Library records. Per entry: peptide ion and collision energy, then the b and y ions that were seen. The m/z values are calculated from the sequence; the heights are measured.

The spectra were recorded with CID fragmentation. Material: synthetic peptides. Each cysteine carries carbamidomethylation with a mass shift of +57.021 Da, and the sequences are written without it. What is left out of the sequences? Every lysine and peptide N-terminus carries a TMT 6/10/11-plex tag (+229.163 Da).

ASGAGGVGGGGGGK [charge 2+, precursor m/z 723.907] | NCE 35
301.207 36 b1
359.706 12 y7^2+
376.276 16 y1
388.239 28 b2
433.297 16 y2
437.751 1 y9^2+
445.261 31 b3
490.319 23 y3
501.780 9 y11^2+
516.298 45 b4
530.291 6 y12^2+
547.340 25 y4
573.319 41 b5
604.362 40 y5
630.341 91 b6
661.383 57 y6
718.405 100 y7
729.409 16 b7
786.431 32 b8
817.473 29 y8
843.452 22 b9
874.494 47 y9
900.474 21 b10
931.516 82 y10
957.495 15 b11
1002.553 24 y11
1014.517 16 b12
1059.574 42 y12
1071.538 17 b13
1146.606 71 y13

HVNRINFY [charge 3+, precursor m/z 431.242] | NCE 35
182.081 19 y1
184.118 1 b1^2+
233.652 2 b2^2+
290.674 4 b3^2+
329.150 8 y2
367.229 12 b1
368.724 8 b4^2+
413.714 2 y6^2+
463.248 2 y7^2+
482.288 62 b6^2+
556.277 100 y4
712.378 1 y5
826.421 2 y6

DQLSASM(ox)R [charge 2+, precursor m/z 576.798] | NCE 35
175.119 14 y1
284.131 1 y5^2+
322.154 3 y2
345.197 100 b1
409.186 6 y3
473.256 22 b2
480.223 15 y4
567.255 10 y5
586.340 17 b3
673.372 24 b4
680.340 13 y6
744.409 69 b5
808.398 63 y7
831.441 31 b6
978.476 17 b7

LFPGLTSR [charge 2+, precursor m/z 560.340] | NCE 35
175.119 7 y1
262.151 2 y2
267.156 1 y5^2+
315.682 23 y6^2+
343.254 53 b1
363.199 3 y3
476.283 2 y4
490.323 79 b2
533.304 8 y5
587.375 2 b3
630.357 100 y6
644.397 28 b4
757.481 46 b5
777.425 94 y7
858.529 29 b6
945.561 19 b7

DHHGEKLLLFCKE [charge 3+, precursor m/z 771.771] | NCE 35
345.197 39 b1
482.256 13 b2
505.318 11 y2
519.796 2 y6^2+
576.338 3 y7^2+
581.822 17 b6^2+
619.315 14 b3
638.364 46 b7^2+
665.349 32 y3
676.336 9 b4
694.906 43 b8^2+
751.448 48 b9^2+
754.967 26 y8^2+
805.379 13 b5
812.417 51 y4
819.489 8 y9^2+
824.982 14 b10^2+
847.999 37 y10^2+
904.998 4 b11^2+
916.529 53 y11^2+
925.501 45 y5
985.058 100 y12^2+
1038.586 25 y6
1083.627 3 b12^2+
1151.670 9 y7
1275.721 1 b7
1388.805 4 b8
1501.889 1 b9
1508.927 1 y8
1694.992 1 y10

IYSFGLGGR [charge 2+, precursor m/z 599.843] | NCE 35
175.119 4 y1
230.137 50 y5^2+
289.162 3 y3
343.254 41 b1
402.246 4 y4
459.267 10 y5
506.318 22 b2
593.350 15 b3
606.336 8 y6
693.368 30 y7
740.418 12 b4
797.440 34 b5
856.431 100 y8
910.524 35 b6
967.545 15 b7
1024.567 20 b8

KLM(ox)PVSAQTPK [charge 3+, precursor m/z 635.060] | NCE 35
350.760 11 b2^2+
376.276 17 y1
424.277 22 b3^2+
472.804 6 b4^2+
473.328 100 y2
522.338 33 b5^2+
565.854 17 b6^2+
574.376 28 y3
587.428 6 b1
601.373 28 b7^2+
602.334 6 y9^2+
665.402 39 b8^2+
702.435 22 y4
715.926 61 b9^2+
773.472 17 y5
847.548 11 b3
860.504 33 y6
1056.625 11 y8

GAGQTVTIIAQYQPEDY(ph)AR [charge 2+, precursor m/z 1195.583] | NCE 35
358.229 2 b2
415.250 3 b3
489.186 22 y3
543.309 13 b4
604.213 11 y4
625.248 1 y9^2+
644.357 14 b5
717.308 4 y11^2+
733.255 4 y5
743.425 28 b6
830.308 100 y6
844.473 30 b7
924.432 1 y15^2+
957.557 47 b8
958.367 17 y7
1052.491 6 y18^2+
1070.641 72 b9
1121.430 30 y8
1141.678 52 b10
1269.736 30 b11
1320.526 53 y10
1432.800 29 b12
1433.610 55 y11
1546.694 13 y12
1560.858 70 b13
1647.741 25 y13
1746.810 6 y14
1786.954 6 b15
1847.858 6 y15
1901.981 16 b16

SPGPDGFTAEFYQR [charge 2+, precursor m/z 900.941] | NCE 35
317.202 18 b1
466.241 3 y3
471.276 5 b3
613.309 19 y4
665.807 6 y11^2+
683.356 51 b5
694.318 1 y12^2+
740.378 3 b6
742.352 26 y5
813.389 8 y6
887.446 3 b7
914.437 12 y7
988.494 3 b8
1059.531 4 b9
1061.505 4 y8
1118.526 100 y9
1188.573 15 b10
1233.553 3 y10
1330.606 6 y11
1335.642 5 b11
1387.628 7 y12
1484.680 48 y13
1498.705 3 b12
1626.764 4 b13

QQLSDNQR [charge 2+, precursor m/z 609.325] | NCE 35
175.119 2 y1
303.178 2 y2
358.229 15 b1
417.220 92 y3
430.715 2 y7^2+
486.287 14 b2
532.247 13 y4
599.371 33 b3
619.279 10 y5
686.403 13 b4
732.363 10 y6
801.430 100 b5
860.422 9 y7
915.473 6 b6
1043.532 9 b7

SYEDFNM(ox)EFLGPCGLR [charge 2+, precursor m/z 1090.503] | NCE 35
317.202 3 b1
345.224 2 y3
480.266 7 b2
505.255 1 y4
602.308 11 y5
609.308 18 b3
659.329 32 y6
724.335 100 b4
728.839 1 y12^2+
772.413 13 y7
786.353 1 y13^2+
871.404 12 b5
919.482 36 y8
932.406 3 y15^2+
985.446 16 b6
1048.524 14 y9
1132.482 6 b7
1195.560 4 y10
1261.524 11 b8
1309.603 6 y11
1408.593 9 b9
1456.671 36 y12
1521.677 15 b10
1571.698 8 y13
1578.698 7 b11
1700.741 3 y14
1863.804 3 y15

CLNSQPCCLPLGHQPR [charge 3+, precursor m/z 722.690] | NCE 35
269.148 2 y4^2+
272.172 8 y2
297.659 2 y5^2+
390.201 6 b1
400.230 7 y3
402.727 17 y7^2+
459.269 4 y8^2+
503.285 7 b2
537.289 8 y4
539.285 3 y9^2+
594.311 18 y5
617.328 13 b3
619.300 4 y10^2+
667.826 79 y11^2+
704.360 20 b4
707.395 10 y6
775.372 2 y13^2+
804.448 93 y7
832.418 100 b5
883.921 14 b13^2+
888.935 2 y15^2+
917.532 11 y8
947.950 23 b14^2+
996.476 4 b15^2+
1077.562 12 y9
1089.502 4 b7
1237.593 3 y10
1249.532 5 b8
1334.646 14 y11
1362.617 9 b9